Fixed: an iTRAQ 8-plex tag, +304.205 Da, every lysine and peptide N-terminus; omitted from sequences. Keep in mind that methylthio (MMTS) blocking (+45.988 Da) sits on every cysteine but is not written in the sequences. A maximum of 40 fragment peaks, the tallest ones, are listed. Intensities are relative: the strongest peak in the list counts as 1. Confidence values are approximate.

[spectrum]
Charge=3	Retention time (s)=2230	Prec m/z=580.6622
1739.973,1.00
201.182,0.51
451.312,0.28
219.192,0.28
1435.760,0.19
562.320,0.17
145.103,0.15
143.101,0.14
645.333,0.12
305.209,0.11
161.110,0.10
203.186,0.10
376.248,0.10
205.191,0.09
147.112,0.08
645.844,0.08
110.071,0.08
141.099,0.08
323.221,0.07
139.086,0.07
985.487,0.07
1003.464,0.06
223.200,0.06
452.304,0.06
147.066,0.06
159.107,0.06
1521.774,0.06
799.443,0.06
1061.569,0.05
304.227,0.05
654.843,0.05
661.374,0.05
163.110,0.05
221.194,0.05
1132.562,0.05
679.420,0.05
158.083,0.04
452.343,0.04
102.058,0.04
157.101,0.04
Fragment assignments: y1 +K 451.312, y3 +LD 679.420, b1 +A 376.248, b3 +GE 562.320, b4 +V 661.374, b7 +ERD 1061.569, b9++ +LD 645.333, y8-NH3++ 645.844, precursor 1739.973, whole tag 305.209
Peptide call: AGEVERDLDK (99%)
Modifications: only the fixed ones; Matched intensity: 41%; Cleavages seen: 5 of 9; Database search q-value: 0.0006; Protein: Plectin (PLEC, Q15149); Protein positions: 572-581

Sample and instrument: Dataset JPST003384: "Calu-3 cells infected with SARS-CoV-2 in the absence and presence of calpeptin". Species: Homo sapiens. Recorded for this sample: strain: Calu-3; material: cells. enzyme=trypsin. Which instrument? TripleTOF 5600.